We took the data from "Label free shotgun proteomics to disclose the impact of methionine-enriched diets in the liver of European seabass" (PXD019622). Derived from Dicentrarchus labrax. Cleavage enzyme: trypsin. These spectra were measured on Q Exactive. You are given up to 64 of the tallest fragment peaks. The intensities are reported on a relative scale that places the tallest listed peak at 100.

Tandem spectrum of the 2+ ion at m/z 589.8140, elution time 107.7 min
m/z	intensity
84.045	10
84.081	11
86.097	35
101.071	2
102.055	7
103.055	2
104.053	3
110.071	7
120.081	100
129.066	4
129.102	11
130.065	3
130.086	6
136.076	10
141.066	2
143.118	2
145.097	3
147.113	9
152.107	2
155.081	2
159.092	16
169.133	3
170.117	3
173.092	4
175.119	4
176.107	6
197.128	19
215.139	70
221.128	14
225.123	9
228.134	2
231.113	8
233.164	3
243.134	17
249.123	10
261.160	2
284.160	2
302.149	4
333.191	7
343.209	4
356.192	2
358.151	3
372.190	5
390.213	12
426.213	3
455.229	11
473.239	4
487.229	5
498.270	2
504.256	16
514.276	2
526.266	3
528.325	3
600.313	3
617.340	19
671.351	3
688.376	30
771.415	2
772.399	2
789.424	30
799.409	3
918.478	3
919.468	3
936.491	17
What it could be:
1) ELFTALNGWK (prob. 99%)
Elemental formula: C56H83N13O15 | Theoretical neutral mass: 1177.6132 Da | Mass error: +0.2 ppm | Share of listed intensity explained: 77% | Cleavages seen: 7 of 9 | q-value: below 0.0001 | Species: Dicentrarchus labrax | Order not fixed by the main ion series: E1-L2, F3-T4
Assignments:
Imm-E-H2O: 84.05
Imm-K-NH3: 84.08
Imm-L/I: 86.10
a1: 102.06
Imm-F: 120.08
y1-H2O: 129.10
y1-NH3: 130.09
int. TA-CO: 145.10
y1: 147.11
int. TA-H2O: 155.08
Imm-W: 159.09
int. TA: 173.09
a2: 215.14
int. FT-CO: 221.13
b2-H2O: 225.12
int. LN: 228.13
int. FT-H2O: 231.11
int. LF-CO: 233.16
b2: 243.13
int. FT: 249.12
int. LF: 261.16
y2: 333.19
int. ALNG: 356.19
int. NGW: 358.15
b3-H2O: 372.19
y3: 390.21
b4-H2O: 473.24
y4-NH3: 487.23
y4: 504.26
y5-NH3: 600.31
y5: 617.34
y6-NH3: 671.35
y6: 688.38
y8-H2O: 918.48
y8-NH3: 919.47
y8: 936.49